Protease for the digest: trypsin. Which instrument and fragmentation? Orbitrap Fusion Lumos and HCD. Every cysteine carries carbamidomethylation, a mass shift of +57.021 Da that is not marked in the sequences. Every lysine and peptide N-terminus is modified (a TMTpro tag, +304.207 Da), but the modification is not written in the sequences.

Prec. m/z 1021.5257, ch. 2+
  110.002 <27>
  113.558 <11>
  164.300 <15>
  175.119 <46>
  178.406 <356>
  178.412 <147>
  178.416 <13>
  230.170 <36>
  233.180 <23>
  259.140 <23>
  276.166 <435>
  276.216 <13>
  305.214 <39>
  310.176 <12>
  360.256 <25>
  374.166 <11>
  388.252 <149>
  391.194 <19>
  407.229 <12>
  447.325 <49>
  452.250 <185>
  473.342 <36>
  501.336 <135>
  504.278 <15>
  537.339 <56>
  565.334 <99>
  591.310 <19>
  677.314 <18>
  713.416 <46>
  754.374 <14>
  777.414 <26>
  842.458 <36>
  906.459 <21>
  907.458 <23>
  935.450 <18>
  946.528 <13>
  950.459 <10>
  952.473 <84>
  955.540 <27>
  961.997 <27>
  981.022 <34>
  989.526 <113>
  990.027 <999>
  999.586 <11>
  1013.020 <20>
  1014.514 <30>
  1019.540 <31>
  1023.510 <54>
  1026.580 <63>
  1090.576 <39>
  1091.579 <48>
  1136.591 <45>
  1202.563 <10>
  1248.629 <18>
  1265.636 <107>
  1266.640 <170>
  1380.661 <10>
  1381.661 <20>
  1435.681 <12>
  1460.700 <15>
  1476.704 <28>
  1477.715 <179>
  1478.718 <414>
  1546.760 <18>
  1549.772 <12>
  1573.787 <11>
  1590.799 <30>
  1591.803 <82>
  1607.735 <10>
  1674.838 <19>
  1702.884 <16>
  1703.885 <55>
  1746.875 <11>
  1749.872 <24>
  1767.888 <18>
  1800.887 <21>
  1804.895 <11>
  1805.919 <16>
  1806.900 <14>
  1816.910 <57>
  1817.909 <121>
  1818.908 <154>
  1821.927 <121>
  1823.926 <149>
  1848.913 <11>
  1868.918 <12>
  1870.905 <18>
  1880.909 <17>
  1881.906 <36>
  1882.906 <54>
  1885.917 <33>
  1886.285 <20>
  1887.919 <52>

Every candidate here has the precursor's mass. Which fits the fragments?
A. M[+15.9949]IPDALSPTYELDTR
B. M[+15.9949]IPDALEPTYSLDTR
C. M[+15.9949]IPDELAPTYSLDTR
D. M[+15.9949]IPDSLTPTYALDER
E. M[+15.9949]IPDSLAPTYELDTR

(C)
Tally of matched b and y ions: 11 for A, 15 for B, 19 for C, 8 for D and 11 for E.

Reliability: 0.99
Annotated peaks: 175.119 is y1; 259.140 is y2-NH3; 276.166 is y2; 305.214 is tag ion; 374.166 is y3-NH3; 391.194 is y3; 452.250 is b1; 501.336 is b2-CH4SO; 504.278 is y4; 537.339 is a2; 565.334 is b2; 591.310 is y5; 677.314 is int(PTYSLD); 713.416 is b4-CH4SO; 754.374 is y6; 777.414 is b4; 842.458 is b5-CH4SO; 906.459 is b5; 907.458 is b5 M+1; 935.450 is y8-NH3; 952.473 is y8; 955.540 is b6-CH4SO; 989.526 is prec-CH4SO(2+); 1013.020 is prec-NH3(2+); 1019.540 is b6; 1023.510 is y9; 1026.580 is b7-CH4SO; 1090.576 is b7; 1091.579 is b7 M+1; 1136.591 is y10; 1265.636 is y11; 1380.661 is y12; 1460.700 is y13-NH3; 1477.715 is y13; 1573.787 is y14-NH3; 1590.799 is y14; 1702.884 is b13-CH4SO